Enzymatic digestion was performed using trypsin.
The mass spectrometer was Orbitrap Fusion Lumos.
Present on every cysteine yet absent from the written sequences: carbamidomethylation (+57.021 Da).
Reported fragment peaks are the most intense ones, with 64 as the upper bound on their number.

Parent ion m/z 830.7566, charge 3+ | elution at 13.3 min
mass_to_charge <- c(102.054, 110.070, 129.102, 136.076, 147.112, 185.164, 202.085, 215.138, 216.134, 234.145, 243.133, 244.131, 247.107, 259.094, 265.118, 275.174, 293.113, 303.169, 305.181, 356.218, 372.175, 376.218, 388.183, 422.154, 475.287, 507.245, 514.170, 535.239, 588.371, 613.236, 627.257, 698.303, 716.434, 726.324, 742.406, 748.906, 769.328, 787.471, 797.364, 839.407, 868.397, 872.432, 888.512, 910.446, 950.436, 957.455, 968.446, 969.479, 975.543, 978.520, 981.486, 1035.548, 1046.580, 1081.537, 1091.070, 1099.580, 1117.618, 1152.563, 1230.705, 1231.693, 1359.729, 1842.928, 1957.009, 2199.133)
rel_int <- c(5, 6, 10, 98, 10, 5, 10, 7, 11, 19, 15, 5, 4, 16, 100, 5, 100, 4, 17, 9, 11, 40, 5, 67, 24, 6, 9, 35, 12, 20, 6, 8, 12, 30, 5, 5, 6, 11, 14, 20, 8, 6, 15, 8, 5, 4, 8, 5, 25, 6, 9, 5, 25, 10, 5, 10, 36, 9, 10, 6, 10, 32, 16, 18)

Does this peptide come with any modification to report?
Negative.

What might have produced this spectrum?
YEELIVCSHEIAASTAQLVAASK
Conf.: 0.99

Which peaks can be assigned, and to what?
147.112  y(1)
234.145  y(2)
305.181  y(3)
376.218  y(4)
475.287  y(5)
588.371  y(6)
716.434  y(7)
787.471  y(8)
888.512  y(9)
975.543  y(10)
1046.580  y(11)
1117.618  y(12)
1230.705  y(13)
748.906  y(15) 2+
872.432  y(17) 2+
1842.928  y(18)
978.520  y(19) 2+
1099.580  y(21) 2+
293.113  b(2)
422.154  b(3)
535.239  b(4)
129.102  y(1)-H2O
216.134  y(2)-H2O
1091.070  y(21)-NH3 2+
265.118  a(2)
507.245  a(4)
215.138  EL-CO internal
243.133  EL internal
259.094  EE internal
356.218  ELI internal
372.175  EEL internal
388.183  STAQ internal
514.170  CSHE internal
102.054  E immonium
110.070  H immonium
136.076  Y immonium

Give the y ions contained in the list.
y1, y2, y3, y4, y5, y6, y7, y8, y9, y10, y11, y12, y13, y15, y17, y18, y19 and y21.

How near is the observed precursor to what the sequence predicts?
Against the calculated m/z of 830.7563, the error is +0.3 ppm.

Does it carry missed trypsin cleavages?
No, none.